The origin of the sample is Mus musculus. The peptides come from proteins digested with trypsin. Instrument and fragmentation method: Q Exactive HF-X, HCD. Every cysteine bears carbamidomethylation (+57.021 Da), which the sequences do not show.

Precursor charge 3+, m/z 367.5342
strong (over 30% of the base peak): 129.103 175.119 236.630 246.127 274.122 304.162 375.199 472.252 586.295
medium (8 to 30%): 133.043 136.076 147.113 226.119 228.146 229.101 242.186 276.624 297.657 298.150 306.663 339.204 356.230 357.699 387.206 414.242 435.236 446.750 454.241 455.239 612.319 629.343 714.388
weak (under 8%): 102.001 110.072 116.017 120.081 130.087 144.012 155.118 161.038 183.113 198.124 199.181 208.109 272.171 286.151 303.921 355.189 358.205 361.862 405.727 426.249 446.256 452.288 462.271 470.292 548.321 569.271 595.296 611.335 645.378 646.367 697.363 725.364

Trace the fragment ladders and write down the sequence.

At charge 3+, a precursor m/z of 367.5342 gives a neutral mass of 1099.581 Da.

y series from the C-terminal end, starting value H2O + H+ (19.018):
y1 175.119: +156.101 = R
y2 304.162: +129.043 = E
y3 375.199: +71.037 = A
y4 472.252: +97.053 = P
y5 586.295: +114.043 = N
y6 714.388: +128.093 = K
Gap from the last y ion to MH+: 386.20 = a gap of unknown composition

The b-ion series, read from the N-terminus, with a start of 1.007 (one proton):
b2 274.122: +273.115 = possibly C(+57.02) + L/I, or S + W (order not shown)
b3 387.206: +113.084 = L/I
b5 629.343: +242.137 = possibly E + L/I, or K + N (order not shown)

From these steps alone: {273.115}LKNPAER. L = Leu or Ile.

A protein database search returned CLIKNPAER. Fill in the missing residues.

- C[+57.0215]L: calculated 273.115, observed 273.115
Whole peptide: calculated 1099.581 Da, measured 1099.581.

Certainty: very high
Assigned peaks: 175.12 y1; 304.16 y2; 375.20 y3; 472.25 y4; 236.63 y4++; 586.30 y5; 714.39 y6; 357.70 y6++; 414.24 y7++; 274.12 b2; 387.21 b3; 629.34 b5; 286.15 y2-H2O; 454.24 y4-H2O; 569.27 y5-NH3; 697.36 y6-NH3; 405.73 y7-NH3++; 462.27 y8-NH3++; 611.34 b5-H2O; 612.32 b5-NH3; 306.66 b5-NH3++; 355.19 b6-NH3++; 133.04 a1; 246.13 a2; 361.86 precursor-NH3+++; 242.19 internal-IK; 356.23 internal-IKN